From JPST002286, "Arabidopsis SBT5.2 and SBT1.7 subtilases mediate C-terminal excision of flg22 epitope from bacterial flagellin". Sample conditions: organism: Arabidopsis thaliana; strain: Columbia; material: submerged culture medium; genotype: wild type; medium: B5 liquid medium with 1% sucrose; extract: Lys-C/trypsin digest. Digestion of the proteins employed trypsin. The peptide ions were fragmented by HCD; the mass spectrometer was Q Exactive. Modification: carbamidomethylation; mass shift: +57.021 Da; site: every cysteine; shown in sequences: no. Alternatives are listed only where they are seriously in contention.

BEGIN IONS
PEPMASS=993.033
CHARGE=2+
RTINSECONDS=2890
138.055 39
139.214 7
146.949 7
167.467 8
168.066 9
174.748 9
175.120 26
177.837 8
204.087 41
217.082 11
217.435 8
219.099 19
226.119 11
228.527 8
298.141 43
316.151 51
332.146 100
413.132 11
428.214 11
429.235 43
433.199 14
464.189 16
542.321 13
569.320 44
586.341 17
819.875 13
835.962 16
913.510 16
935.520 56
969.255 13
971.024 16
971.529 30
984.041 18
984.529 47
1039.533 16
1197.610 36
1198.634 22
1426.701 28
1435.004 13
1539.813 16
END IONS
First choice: DTVILTQGTGWQVPTGRR
Assignment confidence: good
Other contenders: n/a
PTMs: none
Calculated monoisotopic mass: 1984.0490 Da
Share of listed intensity explained: 43%
Bonds covered: 7 of 17
Residues whose order the peaks leave open: T6-V13, P14-R17
Annotation: 175.120: y1, 217.082: b2, 298.141: b3-H2O, 316.151: b3, 429.235: b4, 542.321: b5, 569.320: y5-NH3, 586.341: y5, 935.520: y17++, 984.529: parent-NH3++, 1197.610: y11-NH3, 1539.813: y14-NH3